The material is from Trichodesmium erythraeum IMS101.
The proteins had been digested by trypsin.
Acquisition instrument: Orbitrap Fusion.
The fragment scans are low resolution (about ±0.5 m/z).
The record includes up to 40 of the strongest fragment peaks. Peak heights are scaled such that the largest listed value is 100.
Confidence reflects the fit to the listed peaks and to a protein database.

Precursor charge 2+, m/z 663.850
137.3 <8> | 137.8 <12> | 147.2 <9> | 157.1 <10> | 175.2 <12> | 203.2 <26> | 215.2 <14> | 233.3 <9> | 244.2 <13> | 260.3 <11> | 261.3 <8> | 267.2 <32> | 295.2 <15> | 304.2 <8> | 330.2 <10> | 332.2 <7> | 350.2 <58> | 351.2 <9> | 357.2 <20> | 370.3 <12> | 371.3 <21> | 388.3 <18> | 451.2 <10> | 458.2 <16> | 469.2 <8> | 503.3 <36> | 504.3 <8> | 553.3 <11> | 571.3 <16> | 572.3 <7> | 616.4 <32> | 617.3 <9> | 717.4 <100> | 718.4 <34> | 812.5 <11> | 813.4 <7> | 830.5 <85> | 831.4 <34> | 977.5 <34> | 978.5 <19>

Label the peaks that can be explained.
  147.2 y1
  260.3 y2
  388.3 y3
  503.3 y4
  616.4 y5
  717.4 y6
  830.5 y7
  977.5 y8
  203.2 b2
  350.2 b3
  370.3 y3-H2O
  371.3 y3-NH3
  812.5 y7-H2O
  332.2 b3-H2O
  175.2 a2
  469.2 a4
  351.2 b3 13C
  504.3 y4 13C
  617.3 y5 13C
  718.4 y6 13C
  831.4 y7 13C
  978.5 y8 13C

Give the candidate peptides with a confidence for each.
SDFFLTLDQLK 99%

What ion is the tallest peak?
For m/z 717.4, the assignment is y6: the last 6 residues (TLDQLK), charge 1+.